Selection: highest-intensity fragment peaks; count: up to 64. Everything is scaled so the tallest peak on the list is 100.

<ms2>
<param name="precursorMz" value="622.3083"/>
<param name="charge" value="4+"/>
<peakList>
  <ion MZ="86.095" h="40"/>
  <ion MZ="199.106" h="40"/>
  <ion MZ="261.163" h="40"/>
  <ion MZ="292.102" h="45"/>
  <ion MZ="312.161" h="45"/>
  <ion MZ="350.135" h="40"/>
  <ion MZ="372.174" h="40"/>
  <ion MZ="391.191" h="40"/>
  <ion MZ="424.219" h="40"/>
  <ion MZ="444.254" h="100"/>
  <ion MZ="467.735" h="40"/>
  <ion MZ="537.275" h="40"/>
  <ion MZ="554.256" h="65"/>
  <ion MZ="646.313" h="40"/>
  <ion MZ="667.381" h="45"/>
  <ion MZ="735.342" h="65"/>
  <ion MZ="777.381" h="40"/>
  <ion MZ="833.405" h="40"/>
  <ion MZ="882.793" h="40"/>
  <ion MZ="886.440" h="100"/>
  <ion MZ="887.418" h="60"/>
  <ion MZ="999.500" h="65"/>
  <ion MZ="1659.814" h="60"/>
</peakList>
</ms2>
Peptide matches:
- SDKLPEYTPDVNQLYDALYNK, probability 90%
Modified residues: none
Matched intensity: 51%
Bonds covered: 6 of 20
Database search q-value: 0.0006
Protein: Glycerophosphodiester phosphodiesterase, periplasmic (glpQ, P09394)
Organism: Escherichia coli
Fragment annotation: imm L/I 86.095 | internal YDA 350.135 | y_3 424.219 | b_4 444.254 | b_8++ 467.735 | internal PDVNQ 554.256 | b_13-H2O++ 735.342 | b_7 833.405 | y_7 886.440 | y_8 999.500

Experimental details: Organism of origin: Escherichia coli. The sample: extract: phosphopeptide enrichment. Protease: trypsin. What were the spectra measured on? TripleTOF 5600.